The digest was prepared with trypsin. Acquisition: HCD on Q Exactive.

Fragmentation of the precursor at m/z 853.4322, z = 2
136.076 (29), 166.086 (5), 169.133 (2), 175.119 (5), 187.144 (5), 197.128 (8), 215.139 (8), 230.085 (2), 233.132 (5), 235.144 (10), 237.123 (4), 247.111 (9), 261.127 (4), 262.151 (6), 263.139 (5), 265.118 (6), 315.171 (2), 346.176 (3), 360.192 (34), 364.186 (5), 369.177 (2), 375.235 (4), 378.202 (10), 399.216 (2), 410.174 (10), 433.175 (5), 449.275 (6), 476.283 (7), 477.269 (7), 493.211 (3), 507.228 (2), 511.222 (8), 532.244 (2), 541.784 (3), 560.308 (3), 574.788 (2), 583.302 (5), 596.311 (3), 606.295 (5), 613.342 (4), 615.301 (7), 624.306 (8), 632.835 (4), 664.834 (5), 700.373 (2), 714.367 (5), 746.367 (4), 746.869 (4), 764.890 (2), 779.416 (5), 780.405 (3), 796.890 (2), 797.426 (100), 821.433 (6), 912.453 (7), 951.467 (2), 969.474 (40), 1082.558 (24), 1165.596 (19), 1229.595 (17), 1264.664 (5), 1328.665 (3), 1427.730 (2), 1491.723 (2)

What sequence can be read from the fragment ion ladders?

Neutral mass 1704.850 Da (precursor m/z 853.4322, 2+).

y series read C-terminus first; origin at water plus a proton (19.018):
y1 175.119: +156.101 = R
y2 262.151: +87.032 = S
y3 375.235: +113.084 = L/I
y4 476.283: +101.048 = T
y5 613.342: +137.059 = H
y6 700.373: +87.031 = S
y7 797.426: +97.053 = P
y8 912.453: +115.027 = D
y9 969.474: +57.021 = G
y10 1082.558: +113.084 = L/I
y11 1229.595: +147.037 = M(+15.99)
y12 1328.665: +99.070 = V
y13 1491.723: +163.058 = Y
Beyond the last y ion, up to the whole peptide (MH+): 214.13 = maybe L/I + T; order not shown

b ladder from the N-terminus, baseline proton = 1.007:
b2 215.139: +214.132 = maybe L/I + T; order not shown
b3 378.202: +163.063 = Y
b4 477.269: +99.067 = V
b5 624.306: +147.037 = M(+15.99)

Result: [214.132 Da]YVM[+15.9949]LGDPSHTLSR, incomplete where a mass is shown. I and L are not distinguished.

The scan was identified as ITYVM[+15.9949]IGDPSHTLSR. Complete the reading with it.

- IT: calculated 214.132, observed 214.132
Peptide mass: 1704.851 Da (calculated).

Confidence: very strong, 99%
Peak assignments:
136.076 immonium Y
175.119 y1
187.144 a2
197.128 b2-H2O
215.139 b2
233.132 internal M[+15.9949]I-CO
235.144 internal YV-CO
237.123 internal TY-CO
247.111 internal VM[+15.9949]
261.127 internal M[+15.9949]I
262.151 y2
263.139 internal YV
265.118 internal TY
346.176 internal TYV-H2O
360.192 b3-H2O
364.186 internal TYV
375.235 y3
378.202 b3
399.216 y7++
410.174 internal YVM[+15.9949]
433.175 internal M[+15.9949]IGD
449.275 a4
476.283 y4
477.269 b4
511.222 internal TYVM[+15.9949]
541.784 y10++
560.308 b5-CH4SO
583.302 y11-CH4SO++
596.311 y5-NH3
606.295 b5-H2O
613.342 y5
615.301 y11++
624.306 b5
632.835 y12-CH4SO++
664.834 y12++
700.373 y6
714.367 y13-CH4SO++
746.367 y13++
746.869 y13++ M+1
764.890 y14-CH4SO++
779.416 y7-H2O
780.405 y7-NH3
796.890 y14++
797.426 y7
821.433 parent-CH4SO++
912.453 y8
951.467 y9-H2O
969.474 y9
1082.558 y10
1165.596 y11-CH4SO
1229.595 y11
1264.664 y12-CH4SO
1328.665 y12
1427.730 y13-CH4SO
1491.723 y13